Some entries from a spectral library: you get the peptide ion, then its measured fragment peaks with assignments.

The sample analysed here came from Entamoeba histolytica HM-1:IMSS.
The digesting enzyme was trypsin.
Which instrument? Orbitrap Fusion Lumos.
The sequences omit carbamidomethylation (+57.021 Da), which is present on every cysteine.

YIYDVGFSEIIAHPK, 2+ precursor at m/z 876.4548
157.097	3	int(VG)
157.133	4	?
159.091	9	?
173.128	6	?
175.119	8	?
183.149	9	?
185.092	3	?
185.165	5	?
187.108	5	?
197.129	3	?
199.108	4	?
199.181	3	?
200.140	5	?
201.124	5	?
207.113	3	?
209.104	4	int(AH)
211.144	6	?
212.103	3	?
213.088	3	?
215.139	4	?
226.119	3	?
226.156	6	y2-H2O
227.103	4	?
228.135	5	?
229.118	5	?
230.113	3	?
235.120	3	int(HP)
244.166	25	y2
244.213	53	?
249.160	100	a2
251.103	4	int(YD-CO)
260.197	7	?
263.139	3	?
265.119	3	?
268.165	3	?
277.155	53	b2
279.098	17	int(YD)
286.140	3	?
288.204	3	?
300.203	24	?
302.099	5	?
303.207	3	?
322.188	3	int(IAH)
331.201	3	?
340.198	4	?
350.172	3	?
363.215	4	y3-H2O
374.239	3	?
378.166	12	int(YDV)
381.225	16	y3
392.180	8	int(IYD)
407.265	5	?
435.188	4	int(YDVG)
440.218	4	b3
452.262	12	y4
491.250	3	int(IYDV)
506.331	3	?
509.240	4	?
514.290	3	?
534.254	4	?
541.229	5	?
549.800	3	y10(2+)
555.245	20	b4
555.326	3	?
565.346	11	y5
599.335	5	y11(2+)
617.341	4	?
623.353	3	?
626.318	5	a5
651.344	4	?
654.315	3	b5
672.826	3	?
678.431	7	y6
705.429	3	?
718.378	6	?
729.282	4	?
729.901	3	?
732.364	3	?
738.381	4	y13(2+)
798.413	4	?
807.476	4	y7
827.442	8	?
843.957	8	?
844.943	14	?
855.435	20	?
894.505	26	y8
954.507	5	?
1007.422	8	?
1041.575	16	y9
1069.531	5	?
1095.536	3	?
1098.594	65	y10
1106.491	6	?
1197.665	18	y11
1204.604	4	?
1207.547	4	?
1232.599	8	?
1264.573	8	?
1312.690	22	y12
1475.750	31	y13
Match probability: 0.99

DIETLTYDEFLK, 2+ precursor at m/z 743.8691
156.102	3	?
159.092	2	?
169.134	1	?
175.118	2	?
181.061	1	?
183.113	3	?
183.149	6	?
185.092	4	?
186.123	1	?
187.144	6	int(TL-CO)
195.077	3	?
197.128	1	int(TL-H2O)
199.071	1	?
201.123	100	a2
203.102	3	int(ET-CO)
204.134	2	?
211.144	3	?
213.087	10	int(ET-H2O)
214.086	2	?
215.139	5	int(TL)
217.082	4	?
227.103	2	?
229.118	30	b2
230.077	1	?
231.098	4	int(ET)
237.123	1	int(TY-CO)
242.187	1	y2-H2O
243.133	3	int(IE)
244.213	11	?
245.077	7	?
260.197	6	y2
261.156	4	?
265.119	2	int(TY)
277.119	1	int(EF)
279.097	2	int(YD)
280.165	2	?
298.176	2	?
300.203	6	?
301.115	2	?
308.161	1	?
308.197	1	?
312.155	1	?
326.171	4	?
330.166	2	a3
332.193	4	?
340.185	2	?
358.161	9	b3
380.145	3	int(TYD)
392.145	4	int(DEF)
407.265	8	y3
408.140	4	int(YDE)
409.207	3	?
427.218	3	?
437.241	2	?
441.198	14	b4-H2O
445.278	2	?
459.208	7	b4
505.228	1	int(DEFL)
509.187	4	int(TYDE)
518.295	1	y4-H2O
536.307	8	y4
546.325	2	?
550.323	2	?
554.282	2	b5-H2O
555.209	2	int(YDEF)
572.274	2	?
573.332	7	?
611.803	1	?
621.858	46	?
628.261	2	?
638.245	2	?
651.335	9	y5
656.256	3	?
693.392	4	?
705.311	2	?
723.325	1	?
724.318	1	?
748.381	1	?
751.330	3	?
769.340	2	?
780.431	2	?
798.444	2	?
806.476	4	?
814.397	17	y6
852.376	2	?
893.511	1	?
897.430	2	y7-H2O
915.444	36	y7
935.519	8	?
1010.515	1	y8-H2O
1028.528	16	y8
1048.603	3	?
1111.562	2	y9-H2O
1129.576	17	y9
1145.656	9	?
1222.603	1	?
1240.609	5	y10-H2O
1242.727	2	?
1243.709	1	?
1258.619	13	y10
Match probability: 0.99